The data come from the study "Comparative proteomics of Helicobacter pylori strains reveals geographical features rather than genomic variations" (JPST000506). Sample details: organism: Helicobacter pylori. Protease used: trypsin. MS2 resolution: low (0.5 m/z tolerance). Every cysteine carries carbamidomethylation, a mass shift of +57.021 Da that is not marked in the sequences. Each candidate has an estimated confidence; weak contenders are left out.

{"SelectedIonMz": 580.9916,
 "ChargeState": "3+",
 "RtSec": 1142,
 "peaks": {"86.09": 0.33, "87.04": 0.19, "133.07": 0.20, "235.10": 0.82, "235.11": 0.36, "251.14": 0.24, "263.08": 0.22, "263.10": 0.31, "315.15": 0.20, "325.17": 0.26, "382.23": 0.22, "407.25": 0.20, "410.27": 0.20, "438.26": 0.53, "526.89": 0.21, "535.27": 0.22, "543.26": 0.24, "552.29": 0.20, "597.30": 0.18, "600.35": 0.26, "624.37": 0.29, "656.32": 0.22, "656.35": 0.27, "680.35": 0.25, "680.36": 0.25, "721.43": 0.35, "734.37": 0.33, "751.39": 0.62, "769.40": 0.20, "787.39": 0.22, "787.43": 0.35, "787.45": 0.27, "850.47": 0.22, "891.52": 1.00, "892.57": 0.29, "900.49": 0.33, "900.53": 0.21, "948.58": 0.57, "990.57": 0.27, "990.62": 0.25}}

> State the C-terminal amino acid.
K (lysine).

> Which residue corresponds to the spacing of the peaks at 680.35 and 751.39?
A gap of 71.04 fits alanine (A), residue mass 71.04.

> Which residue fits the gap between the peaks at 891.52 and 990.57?
gap=99.05; residue=valine (V); residue mass=99.07

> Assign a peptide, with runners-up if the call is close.
PGGLLNQAVGLSNLFIK
Certainty: secure

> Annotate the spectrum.
86.09 is imm. L/I | 325.17 is b4 | 407.25 is y3 | 410.27 is a5 | 438.26 is b5 | 535.27 is b6-NH3 | 552.29 is b6 | 680.35 is b7 | 721.43 is y6 | 751.39 is b8 | 850.47 is b9 | 891.52 is y8 | 892.57 is y8 iso1 | 990.57 is y9

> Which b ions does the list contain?
b4, b5, b6, b7, b8 and b9.

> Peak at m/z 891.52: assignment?
m/z 891.52 is identified as y8, representing the last 8 residues (GLSNLFIK), charge 1+.